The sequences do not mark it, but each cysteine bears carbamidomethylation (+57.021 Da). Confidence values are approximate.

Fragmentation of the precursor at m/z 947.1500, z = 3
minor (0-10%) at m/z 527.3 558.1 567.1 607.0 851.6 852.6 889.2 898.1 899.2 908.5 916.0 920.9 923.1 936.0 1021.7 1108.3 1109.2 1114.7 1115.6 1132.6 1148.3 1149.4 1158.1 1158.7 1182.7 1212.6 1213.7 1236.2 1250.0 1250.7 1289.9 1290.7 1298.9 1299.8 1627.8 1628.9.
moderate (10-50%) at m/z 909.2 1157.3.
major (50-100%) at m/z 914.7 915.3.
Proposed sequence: RLQESPSLSALSETQPPS[Phospho]PARPSVPK (85%)
Chemical formula: C119H200N35O43P
Calculated monoisotopic mass: 2838.4277 Da
Species: Mus musculus
Precursor neutral mass: 2838.428 Da
Stretches of unproven order: R1-L11, S12-Q15, P17-S18, P19-K26
Annotated peaks:
- 914.7: p-H3PO4+++
- 1157.3: y22++ or b21++
- 527.3: y5 or b4
- 607.0: y11++
- 1250.0: b24-H3PO4++
- 1627.8: b15
- 1212.6: y11
- 851.6: y8
- 1213.7: y11 13C
- 1115.6: y10
- 1628.9: b15 13C
- 916.0: y18-H3PO4++
- 1114.7: y11-H3PO4
- 852.6: y8 13C
- 1182.7: b11

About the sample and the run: Organism: Mus musculus. Experimental condition: material: heart; extract: phosphopeptide enrichment (Fe-IMAC); method: LTQ Orbitrap Velos, CID ion trap MS/MS. The enzyme used for digestion was trypsin. The spectra were recorded with CID fragmentation. Fragment m/z values are accurate only to about 0.5.